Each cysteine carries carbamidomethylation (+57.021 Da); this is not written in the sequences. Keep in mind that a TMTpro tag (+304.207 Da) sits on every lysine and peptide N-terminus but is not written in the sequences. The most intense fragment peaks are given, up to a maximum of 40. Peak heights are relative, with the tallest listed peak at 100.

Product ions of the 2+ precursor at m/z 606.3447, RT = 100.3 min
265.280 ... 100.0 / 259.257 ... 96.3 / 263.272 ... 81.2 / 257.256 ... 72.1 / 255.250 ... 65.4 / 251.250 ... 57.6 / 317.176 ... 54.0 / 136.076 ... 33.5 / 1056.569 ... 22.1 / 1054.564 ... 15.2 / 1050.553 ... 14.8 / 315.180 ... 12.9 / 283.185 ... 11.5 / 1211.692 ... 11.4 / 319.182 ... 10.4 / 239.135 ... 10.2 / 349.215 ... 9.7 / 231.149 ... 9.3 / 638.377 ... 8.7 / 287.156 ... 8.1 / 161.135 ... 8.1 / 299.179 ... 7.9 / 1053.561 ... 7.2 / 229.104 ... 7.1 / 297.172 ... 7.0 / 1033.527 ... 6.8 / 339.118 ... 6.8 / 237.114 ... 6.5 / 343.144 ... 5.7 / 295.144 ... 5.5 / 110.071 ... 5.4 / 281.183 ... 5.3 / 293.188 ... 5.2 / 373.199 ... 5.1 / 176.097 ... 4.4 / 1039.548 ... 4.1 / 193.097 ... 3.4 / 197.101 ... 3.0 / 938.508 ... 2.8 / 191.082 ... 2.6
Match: not identified
Precursor neutral mass: 1210.675 Da

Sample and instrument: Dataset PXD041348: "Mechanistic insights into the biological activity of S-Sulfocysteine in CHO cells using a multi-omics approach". Sample species: Cricetulus griseus. Experimental condition: run type: fraction series; strain: CHO-K1 GS; material: cells; extract: tryptic peptides, high pH reversed-phase fraction; fraction: fraction 4. Proteolytic enzyme: trypsin. Measured on timsTOF Pro.